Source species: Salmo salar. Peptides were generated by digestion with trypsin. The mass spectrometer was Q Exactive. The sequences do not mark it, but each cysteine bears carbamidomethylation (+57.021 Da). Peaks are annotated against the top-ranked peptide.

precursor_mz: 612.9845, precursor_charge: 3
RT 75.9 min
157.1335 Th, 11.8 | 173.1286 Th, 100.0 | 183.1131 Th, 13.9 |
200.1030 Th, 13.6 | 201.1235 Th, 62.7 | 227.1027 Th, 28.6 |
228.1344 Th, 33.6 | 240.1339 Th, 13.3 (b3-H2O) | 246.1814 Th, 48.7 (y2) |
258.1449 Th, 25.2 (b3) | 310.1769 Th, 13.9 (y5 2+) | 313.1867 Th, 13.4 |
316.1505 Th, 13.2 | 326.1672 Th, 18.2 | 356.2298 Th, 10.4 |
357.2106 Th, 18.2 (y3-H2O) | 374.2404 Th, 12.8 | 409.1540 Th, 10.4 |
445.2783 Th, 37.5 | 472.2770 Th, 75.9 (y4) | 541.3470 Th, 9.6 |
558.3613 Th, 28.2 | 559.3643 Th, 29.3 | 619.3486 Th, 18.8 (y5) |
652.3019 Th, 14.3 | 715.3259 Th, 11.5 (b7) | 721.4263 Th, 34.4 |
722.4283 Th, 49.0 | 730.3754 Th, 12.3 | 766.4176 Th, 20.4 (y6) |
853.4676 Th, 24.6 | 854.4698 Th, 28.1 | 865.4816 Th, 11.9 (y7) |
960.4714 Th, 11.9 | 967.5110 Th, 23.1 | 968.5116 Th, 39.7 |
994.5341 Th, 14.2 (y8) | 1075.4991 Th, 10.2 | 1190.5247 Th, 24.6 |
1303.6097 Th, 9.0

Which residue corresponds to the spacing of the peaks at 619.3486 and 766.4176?
The observed gap, 147.0690, agrees with the residue mass of phenylalanine (F), 147.0684.

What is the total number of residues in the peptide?
It contains 16 residues.

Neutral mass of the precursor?
The calculation (m/z − 1.00728) × 3 returns 1835.932 Da.

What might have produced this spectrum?
SGLAEEQKEVFFPEVK (prob. 0.99)

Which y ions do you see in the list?
y2, y4, y5, y6, y7 and y8.